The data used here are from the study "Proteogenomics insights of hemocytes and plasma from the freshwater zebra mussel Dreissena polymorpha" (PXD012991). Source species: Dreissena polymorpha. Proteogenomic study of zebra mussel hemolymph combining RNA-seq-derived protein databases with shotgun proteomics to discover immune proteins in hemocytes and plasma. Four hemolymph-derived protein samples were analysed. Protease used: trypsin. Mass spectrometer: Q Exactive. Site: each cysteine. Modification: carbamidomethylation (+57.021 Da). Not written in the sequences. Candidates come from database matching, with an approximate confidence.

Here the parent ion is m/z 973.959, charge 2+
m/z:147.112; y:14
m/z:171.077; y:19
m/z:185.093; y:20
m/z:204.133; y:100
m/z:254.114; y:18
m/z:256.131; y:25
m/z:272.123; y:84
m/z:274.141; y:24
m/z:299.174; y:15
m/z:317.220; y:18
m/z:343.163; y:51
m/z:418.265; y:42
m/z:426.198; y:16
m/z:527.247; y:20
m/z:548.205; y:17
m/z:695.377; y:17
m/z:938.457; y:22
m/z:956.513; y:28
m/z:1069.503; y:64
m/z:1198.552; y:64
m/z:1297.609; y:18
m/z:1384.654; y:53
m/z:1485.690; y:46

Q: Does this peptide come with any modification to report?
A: No, none to report.

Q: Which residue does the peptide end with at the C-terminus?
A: Lysine, i.e. K.

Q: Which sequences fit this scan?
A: STTATTSVEMQDNYTIGK
P(correct): 99%

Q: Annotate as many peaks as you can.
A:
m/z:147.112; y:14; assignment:y1
m/z:171.077; y:19; assignment:b2-H2O
m/z:185.093; y:20; assignment:unassigned
m/z:204.133; y:100; assignment:y2
m/z:254.114; y:18; assignment:unassigned
m/z:256.131; y:25; assignment:int. TTA-H2O
m/z:272.123; y:84; assignment:b3-H2O
m/z:274.141; y:24; assignment:int. TTA
m/z:299.174; y:15; assignment:unassigned
m/z:317.220; y:18; assignment:y3
m/z:343.163; y:51; assignment:b4-H2O
m/z:418.265; y:42; assignment:y4
m/z:426.198; y:16; assignment:unassigned
m/z:527.247; y:20; assignment:unassigned
m/z:548.205; y:17; assignment:unassigned
m/z:695.377; y:17; assignment:y6
m/z:938.457; y:22; assignment:y8
m/z:956.513; y:28; assignment:unassigned
m/z:1069.503; y:64; assignment:y9
m/z:1198.552; y:64; assignment:y10
m/z:1297.609; y:18; assignment:y11
m/z:1384.654; y:53; assignment:y12
m/z:1485.690; y:46; assignment:y13